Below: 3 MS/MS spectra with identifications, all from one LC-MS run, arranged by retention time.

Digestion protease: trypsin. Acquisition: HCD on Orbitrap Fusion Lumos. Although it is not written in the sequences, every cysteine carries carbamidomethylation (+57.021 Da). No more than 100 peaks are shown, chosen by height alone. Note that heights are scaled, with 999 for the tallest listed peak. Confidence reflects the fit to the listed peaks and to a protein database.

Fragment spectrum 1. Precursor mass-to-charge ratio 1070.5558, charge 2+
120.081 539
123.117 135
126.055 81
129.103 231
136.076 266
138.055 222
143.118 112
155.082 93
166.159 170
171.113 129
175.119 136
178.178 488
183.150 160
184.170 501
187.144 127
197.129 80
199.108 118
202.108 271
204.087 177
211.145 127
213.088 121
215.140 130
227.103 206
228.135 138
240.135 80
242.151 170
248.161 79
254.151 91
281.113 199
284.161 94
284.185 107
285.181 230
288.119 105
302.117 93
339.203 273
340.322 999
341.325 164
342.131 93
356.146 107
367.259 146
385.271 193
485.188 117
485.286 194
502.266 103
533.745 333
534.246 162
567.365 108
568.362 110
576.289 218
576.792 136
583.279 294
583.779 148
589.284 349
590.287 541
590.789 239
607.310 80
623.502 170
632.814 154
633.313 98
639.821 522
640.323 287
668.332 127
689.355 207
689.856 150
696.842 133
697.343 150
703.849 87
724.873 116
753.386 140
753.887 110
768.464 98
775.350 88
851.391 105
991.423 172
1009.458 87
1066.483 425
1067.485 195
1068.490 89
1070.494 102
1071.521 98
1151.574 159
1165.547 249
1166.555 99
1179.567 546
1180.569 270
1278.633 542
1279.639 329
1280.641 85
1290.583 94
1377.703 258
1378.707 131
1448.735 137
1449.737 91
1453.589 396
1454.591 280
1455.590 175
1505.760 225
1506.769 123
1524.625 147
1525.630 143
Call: LPETGTHDSAGLVVAGLMSTLA [0.99]
Assigned peaks: 211.145 b2+ +LP, 851.391 b8+, 1009.458 b10+ +SA, 1066.483 b11+ +G, 533.745 b11++, 1179.567 b12+ +L, 590.287 b12++, 1278.633 b13+ +V, 639.821 b13++, 1377.703 b14+ +V, 689.355 b14++, 1448.735 b15+ +A, 724.873 b15++, 1505.760 b16+ +G, 753.386 b16++, 183.150 a2+, 1151.574 a12+, 228.135 VAG internal, 242.151 AGL internal, 288.119 ETG internal, 534.246 b11++ isotope, 590.789 b12++ isotope, 640.323 b13++ isotope, 689.856 b14++ isotope, 753.887 b16++ isotope, 1067.485 b11+ isotope, 1068.490 b11+ 2nd isotope, 1180.569 b12+ isotope, 1279.639 b13+ isotope, 1280.641 b13+ 2nd isotope, 1378.707 b14+ isotope, 1449.737 b15+ isotope, 1506.769 b16+ isotope

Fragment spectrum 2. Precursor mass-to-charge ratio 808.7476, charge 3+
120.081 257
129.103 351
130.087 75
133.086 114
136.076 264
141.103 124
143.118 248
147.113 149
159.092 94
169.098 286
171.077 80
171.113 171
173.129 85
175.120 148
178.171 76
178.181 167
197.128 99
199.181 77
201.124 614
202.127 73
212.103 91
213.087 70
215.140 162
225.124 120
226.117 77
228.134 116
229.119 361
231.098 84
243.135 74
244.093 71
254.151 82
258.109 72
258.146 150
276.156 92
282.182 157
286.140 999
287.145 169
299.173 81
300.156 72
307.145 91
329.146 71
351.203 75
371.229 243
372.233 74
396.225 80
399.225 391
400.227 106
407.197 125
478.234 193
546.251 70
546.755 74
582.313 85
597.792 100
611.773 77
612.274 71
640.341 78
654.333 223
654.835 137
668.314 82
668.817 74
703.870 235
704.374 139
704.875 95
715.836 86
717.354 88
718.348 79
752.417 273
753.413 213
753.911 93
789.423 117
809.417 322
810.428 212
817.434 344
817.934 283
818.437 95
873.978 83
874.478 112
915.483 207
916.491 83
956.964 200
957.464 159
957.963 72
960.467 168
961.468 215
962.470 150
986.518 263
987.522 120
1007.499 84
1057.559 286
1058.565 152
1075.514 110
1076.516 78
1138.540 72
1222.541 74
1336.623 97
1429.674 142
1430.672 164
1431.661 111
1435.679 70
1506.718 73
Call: DIGLIPAINSPGHMDAMLVAMEK with an M+1 precursor [0.85]; else something else [0.15]
Assigned peaks: 147.113 y1+ +K, 276.156 y2+ +E, 407.197 y3+ +M, 478.234 y4+ +A, 1007.499 y9+, 1138.540 y10+ +M, 1429.674 y13+ +PGH, 229.119 b2+ +DI, 286.140 b3+ +G, 399.225 b4+ +L, 129.103 y1-H2O+, 130.087 y1-NH3+, 201.124 a2+, 258.146 a3+, 371.229 a4+, 282.182 IPA internal, 299.173 AIN internal, 396.225 PAIN internal, 202.127 a2+ isotope, 287.145 b3+ isotope, 372.233 a4+ isotope, 400.227 b4+ isotope, 1430.672 y13+ isotope

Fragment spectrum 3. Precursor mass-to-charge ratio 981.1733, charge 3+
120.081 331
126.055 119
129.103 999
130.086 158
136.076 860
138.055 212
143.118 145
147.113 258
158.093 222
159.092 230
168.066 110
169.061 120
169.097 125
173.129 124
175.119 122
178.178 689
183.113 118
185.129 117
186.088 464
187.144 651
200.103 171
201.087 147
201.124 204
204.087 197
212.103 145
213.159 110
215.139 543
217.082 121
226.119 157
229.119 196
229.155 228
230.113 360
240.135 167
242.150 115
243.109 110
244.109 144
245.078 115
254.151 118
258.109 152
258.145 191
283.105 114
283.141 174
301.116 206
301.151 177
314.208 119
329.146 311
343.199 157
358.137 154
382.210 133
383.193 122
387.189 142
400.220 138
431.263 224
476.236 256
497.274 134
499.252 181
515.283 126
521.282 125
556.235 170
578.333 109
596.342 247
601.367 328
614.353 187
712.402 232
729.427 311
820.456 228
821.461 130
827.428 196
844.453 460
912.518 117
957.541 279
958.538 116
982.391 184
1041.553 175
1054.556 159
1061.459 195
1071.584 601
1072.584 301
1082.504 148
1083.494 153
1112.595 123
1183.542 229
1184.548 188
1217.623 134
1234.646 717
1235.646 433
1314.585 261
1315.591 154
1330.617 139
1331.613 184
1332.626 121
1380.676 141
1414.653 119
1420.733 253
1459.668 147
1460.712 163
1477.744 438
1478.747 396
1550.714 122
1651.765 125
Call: TLVNSVVAQEAVTQIVEVGTM(ox)VTHVGDE [0.90]
Assigned peaks: 556.235 y5+, 329.146 y6++ +T, 1061.459 y10+, 1420.733 y27++, 215.139 b2+ +TL, 314.208 b3+ +V, 515.283 b5+ +NS, 614.353 b6+ +V, 912.518 b9+ +VAQ, 1041.553 b10+ +E, 1112.595 b11+ +A, 245.078 y2-H2O+, 497.274 b5-H2O+, 596.342 b6-H2O+, 187.144 a2+